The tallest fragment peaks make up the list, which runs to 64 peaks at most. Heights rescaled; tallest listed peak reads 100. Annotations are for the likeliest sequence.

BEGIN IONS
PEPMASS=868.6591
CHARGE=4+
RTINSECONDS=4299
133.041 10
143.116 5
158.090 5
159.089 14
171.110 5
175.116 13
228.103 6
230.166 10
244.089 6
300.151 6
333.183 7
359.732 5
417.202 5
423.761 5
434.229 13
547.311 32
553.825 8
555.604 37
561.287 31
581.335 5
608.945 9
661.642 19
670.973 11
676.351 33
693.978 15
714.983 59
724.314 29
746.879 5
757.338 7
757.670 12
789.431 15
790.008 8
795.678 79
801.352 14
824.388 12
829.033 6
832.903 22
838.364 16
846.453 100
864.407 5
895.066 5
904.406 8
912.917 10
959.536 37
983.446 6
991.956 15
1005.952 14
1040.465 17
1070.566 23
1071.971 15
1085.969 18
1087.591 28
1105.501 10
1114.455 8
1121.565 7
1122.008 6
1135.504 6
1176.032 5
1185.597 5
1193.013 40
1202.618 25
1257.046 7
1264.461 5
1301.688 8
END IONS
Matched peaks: y1 +R = 175.116, y3 +GT = 333.183, y4 +T = 434.229, y5 +L = 547.311, y6 +E = 676.351, y7 +L = 789.431, y8 +G = 846.453, y9 +L = 959.536, y10 +Q = 1087.591, y11 +D = 1202.618, y12 +V = 1301.688, y20²⁺ = 1176.032, b2²⁺ +(tmt)-K(tmt)M = 359.732, b3²⁺ +Q = 423.761, b5 +C(cam)D = 1121.565, b5²⁺ = 561.287, b8²⁺ +QSR = 746.879, b10²⁺ +GD = 832.903, b10³⁺ = 555.604, b11²⁺ +C(cam) = 912.917, b11³⁺ = 608.945, b12²⁺ +W = 1005.952, b12³⁺ = 670.973, b13²⁺ +C(cam) = 1085.969, b13³⁺ = 724.314, b14²⁺ +V = 1135.504, b14³⁺ = 757.338, b15²⁺ +D = 1193.013, b15³⁺ = 795.678, b16²⁺ +Q = 1257.046, b16³⁺ = 838.364, b18³⁺ +LG = 895.066, y1-NH3 = 158.090, y4-NH3 = 417.202, y10-NH3 = 1070.566, y11-NH3 = 1185.597, b10-NH3²⁺ = 824.388, b11-NH3²⁺ = 904.406, precursor-NH3⁴⁺ = 864.407, LG-CO internal = 143.116, LG internal = 171.110, DQ internal = 244.089, GLE internal = 300.151, imm(C(cam)) = 133.041, imm(W) = 159.089, whole tag = 230.166, b14³⁺ M+1 = 757.670
Leading candidate: (tmt)-K(tmt)MQC(cam)DQSRGDC(cam)WC(cam)VDQLGLELTGTR [99%]
PTMs: a TMT 6/10/11-plex tag on the N-terminus, a TMT 6/10/11-plex tag on K1, carbamidomethylation on C4, carbamidomethylation on C11 and carbamidomethylation on C13; Chemical formula: C137[13C]8H237N41[15N]2O47S4; Bonds covered: 18 of 24; Protein: Testican-2 (Spock2, Q9ER58); Protein positions: 344-368; Taxon: Mus musculus

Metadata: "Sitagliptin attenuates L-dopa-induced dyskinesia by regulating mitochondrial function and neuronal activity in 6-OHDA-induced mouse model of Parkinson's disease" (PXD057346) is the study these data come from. Sample species: Mus musculus. Conditions of this sample: run type: fraction series; material: striatum; mixed conditions: vehicle + L-dopa and sitagliptin + L-dopa; fraction: fraction 05. For digestion, trypsin was used. Mass spectrometer Orbitrap Exploris 240, fragmentation HCD.